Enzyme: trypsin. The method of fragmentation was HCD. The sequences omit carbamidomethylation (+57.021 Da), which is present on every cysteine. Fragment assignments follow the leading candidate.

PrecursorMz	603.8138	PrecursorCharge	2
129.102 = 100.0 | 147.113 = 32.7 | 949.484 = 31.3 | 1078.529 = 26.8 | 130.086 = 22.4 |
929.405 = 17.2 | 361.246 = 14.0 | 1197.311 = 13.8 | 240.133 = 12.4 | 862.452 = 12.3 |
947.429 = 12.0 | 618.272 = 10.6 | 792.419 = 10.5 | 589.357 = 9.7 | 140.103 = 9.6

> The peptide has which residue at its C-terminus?
K, lysine.

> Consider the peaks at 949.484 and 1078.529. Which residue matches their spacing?
The step is 129.045; glutamate (E) has residue mass 129.043 and matches it.

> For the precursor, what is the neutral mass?
1205.613 Da, obtained as 2 × (m/z − 1.00728).

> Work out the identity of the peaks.
y1-H2O	129.102
y1	147.113
y9	949.484
y10	1078.529
y1-NH3	130.086
y3	361.246
b2-H2O	240.133
y8	862.452
b9	947.429
b6	618.272
y5	589.357

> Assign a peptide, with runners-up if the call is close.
{"KESASDIDTIK": "99%"}